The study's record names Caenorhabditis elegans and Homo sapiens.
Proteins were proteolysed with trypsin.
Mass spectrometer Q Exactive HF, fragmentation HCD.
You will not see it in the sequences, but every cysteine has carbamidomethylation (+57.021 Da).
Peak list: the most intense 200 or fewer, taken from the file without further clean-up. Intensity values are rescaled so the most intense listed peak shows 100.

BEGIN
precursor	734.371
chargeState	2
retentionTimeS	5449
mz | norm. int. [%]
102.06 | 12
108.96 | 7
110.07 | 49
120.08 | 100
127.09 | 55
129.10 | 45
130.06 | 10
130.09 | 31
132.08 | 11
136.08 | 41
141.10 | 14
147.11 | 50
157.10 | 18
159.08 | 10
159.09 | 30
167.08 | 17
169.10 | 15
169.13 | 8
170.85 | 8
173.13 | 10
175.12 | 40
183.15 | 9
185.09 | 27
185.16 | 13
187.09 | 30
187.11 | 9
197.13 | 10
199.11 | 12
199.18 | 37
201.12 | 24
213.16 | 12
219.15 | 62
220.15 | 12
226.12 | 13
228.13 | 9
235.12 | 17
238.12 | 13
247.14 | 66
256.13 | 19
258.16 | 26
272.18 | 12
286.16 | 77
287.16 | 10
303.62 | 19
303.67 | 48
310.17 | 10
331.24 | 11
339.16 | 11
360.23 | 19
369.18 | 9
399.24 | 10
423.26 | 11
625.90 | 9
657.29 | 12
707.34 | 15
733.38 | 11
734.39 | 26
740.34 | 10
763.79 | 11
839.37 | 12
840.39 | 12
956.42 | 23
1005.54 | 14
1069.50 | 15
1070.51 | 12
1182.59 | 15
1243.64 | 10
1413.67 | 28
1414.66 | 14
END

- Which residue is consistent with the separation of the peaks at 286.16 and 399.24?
  Observed 113.08, residue mass 113.08, matched to leucine or isoleucine (L/I).

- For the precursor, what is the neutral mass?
  The value is 1466.727 Da, the product of (m/z − 1.00728) and 2.

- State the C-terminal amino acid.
  Lysine (K)

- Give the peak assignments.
  129.10	y1-H2O
130.09	y1-NH3
136.08	imm. Y
147.11	y1
159.09	imm. W
258.16	a2
286.16	b2
287.16	b2 13C
310.17	y2
399.24	b3
423.26	y3
740.34	y6
956.42	y8
1069.50	y9
1070.51	y9 13C
1182.59	y10

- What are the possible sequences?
  VWILTDDSDIYK
Chance of being right: 99%

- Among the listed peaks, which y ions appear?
  y1, y2, y3, y6, y8, y9 and y10.